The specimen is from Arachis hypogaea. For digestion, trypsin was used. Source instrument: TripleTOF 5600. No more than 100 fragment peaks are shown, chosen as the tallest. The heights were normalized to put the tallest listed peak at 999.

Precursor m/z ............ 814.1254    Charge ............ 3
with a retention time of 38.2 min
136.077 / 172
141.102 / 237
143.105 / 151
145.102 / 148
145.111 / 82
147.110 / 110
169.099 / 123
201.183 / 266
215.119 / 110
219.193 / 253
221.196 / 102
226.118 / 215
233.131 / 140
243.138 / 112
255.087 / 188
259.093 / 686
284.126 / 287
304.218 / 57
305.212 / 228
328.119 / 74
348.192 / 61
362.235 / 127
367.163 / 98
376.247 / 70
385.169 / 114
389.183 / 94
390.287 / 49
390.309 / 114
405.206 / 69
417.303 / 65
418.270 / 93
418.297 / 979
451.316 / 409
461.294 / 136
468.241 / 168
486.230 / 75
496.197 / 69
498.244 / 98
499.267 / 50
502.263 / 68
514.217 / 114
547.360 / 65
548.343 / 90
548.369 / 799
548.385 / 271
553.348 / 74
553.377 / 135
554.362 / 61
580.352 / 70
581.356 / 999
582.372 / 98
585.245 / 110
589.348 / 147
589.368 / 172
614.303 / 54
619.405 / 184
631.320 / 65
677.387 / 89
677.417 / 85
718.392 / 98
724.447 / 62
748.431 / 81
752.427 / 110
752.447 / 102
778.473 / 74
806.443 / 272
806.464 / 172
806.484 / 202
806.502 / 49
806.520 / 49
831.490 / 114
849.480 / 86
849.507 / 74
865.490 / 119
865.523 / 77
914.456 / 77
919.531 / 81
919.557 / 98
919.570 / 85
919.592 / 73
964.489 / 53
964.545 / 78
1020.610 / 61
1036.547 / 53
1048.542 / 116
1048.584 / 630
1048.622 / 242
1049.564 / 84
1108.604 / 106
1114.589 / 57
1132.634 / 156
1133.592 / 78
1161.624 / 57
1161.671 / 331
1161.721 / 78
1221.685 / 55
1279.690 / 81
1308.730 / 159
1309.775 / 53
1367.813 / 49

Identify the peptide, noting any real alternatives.
[+304.2054]-IYPQLEIFPADTEAPK[+304.2054]
Estimated confidence: 99%

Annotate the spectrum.
b2 at 581.356; b1 at 418.297; y2 at 548.369; b6 at 1048.584; y1 at 451.316; b7 at 1161.671; tag ion at 305.212; y3 at 619.405; b4 at 806.464; imm(Y) at 136.077; int PQLE at 468.241; b8 at 1308.730; y8 at 1132.634; a1 at 390.309; int PADT at 385.169; y5-H2O at 831.490; int PADTEA at 585.245; b5 at 919.557; y9 at 1279.690; a4 at 778.473; y5 at 849.507; int YPQL at 502.263; y8-H2O at 1114.589

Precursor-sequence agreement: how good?
Theory gives m/z 814.1243; the error is then +1.3 ppm.

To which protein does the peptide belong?
Histone-lysine N-methyltransferase (Ahy_B06g083715, A0A444YQF6), residues 593 to 608 (other genes whose proteins hold it: 1).

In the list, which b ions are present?
b1, b2, b4, b5, b6, b7 and b8.